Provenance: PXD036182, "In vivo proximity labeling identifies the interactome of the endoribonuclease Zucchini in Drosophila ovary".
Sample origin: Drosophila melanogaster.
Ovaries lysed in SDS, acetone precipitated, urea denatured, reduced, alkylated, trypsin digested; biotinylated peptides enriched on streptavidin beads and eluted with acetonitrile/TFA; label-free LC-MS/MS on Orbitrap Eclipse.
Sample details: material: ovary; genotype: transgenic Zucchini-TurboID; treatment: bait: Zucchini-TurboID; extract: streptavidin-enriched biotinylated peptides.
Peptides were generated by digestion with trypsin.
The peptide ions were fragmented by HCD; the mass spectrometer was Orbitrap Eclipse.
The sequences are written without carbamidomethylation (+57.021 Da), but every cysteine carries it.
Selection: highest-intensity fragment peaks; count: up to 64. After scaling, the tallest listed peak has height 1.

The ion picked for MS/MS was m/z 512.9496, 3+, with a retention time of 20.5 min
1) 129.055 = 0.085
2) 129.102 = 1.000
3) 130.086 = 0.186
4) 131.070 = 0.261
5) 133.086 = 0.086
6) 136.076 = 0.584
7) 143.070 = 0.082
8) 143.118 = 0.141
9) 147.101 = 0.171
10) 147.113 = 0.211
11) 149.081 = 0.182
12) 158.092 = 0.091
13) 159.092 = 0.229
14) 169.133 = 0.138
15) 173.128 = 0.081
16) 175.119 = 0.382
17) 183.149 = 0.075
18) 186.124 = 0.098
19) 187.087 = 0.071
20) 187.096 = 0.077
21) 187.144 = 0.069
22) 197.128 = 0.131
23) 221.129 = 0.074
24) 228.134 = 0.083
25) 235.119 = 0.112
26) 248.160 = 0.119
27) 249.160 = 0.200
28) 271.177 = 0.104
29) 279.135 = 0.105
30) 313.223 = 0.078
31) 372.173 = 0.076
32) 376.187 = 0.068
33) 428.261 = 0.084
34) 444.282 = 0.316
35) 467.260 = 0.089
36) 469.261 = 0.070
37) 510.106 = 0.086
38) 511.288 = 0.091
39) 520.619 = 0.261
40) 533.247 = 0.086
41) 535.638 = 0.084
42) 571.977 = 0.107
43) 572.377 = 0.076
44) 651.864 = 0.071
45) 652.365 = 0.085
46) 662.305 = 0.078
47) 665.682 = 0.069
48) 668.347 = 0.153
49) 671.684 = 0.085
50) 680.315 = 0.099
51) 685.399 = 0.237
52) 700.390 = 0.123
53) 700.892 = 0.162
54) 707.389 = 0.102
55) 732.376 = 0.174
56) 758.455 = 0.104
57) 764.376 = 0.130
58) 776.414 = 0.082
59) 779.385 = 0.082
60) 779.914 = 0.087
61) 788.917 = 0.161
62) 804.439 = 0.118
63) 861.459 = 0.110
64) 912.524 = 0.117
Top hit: HPPNSFVWKPVTK (confidence 99%)
PTMs: none
Calculated mass: 1535.8249 Da
Mass error: +1.4 ppm
Backbone bonds with an ion: 9 of 12
Species: Drosophila melanogaster
Residues whose order the peaks leave open: P3-S5, P10-V11
Annotated peaks:
y1	147.113
y2	248.160
y4	444.282
y5	572.377
y6	758.455
y11++	651.864
y12++	700.390
y12+++	467.260
b2	235.119
b5	533.247
b6	680.315
b7	779.385
y1-H2O	129.102
y1-NH3	130.086
b6-H2O	662.305
imm. W	159.092
y11++ M+1	652.365
y12++ M+1	700.892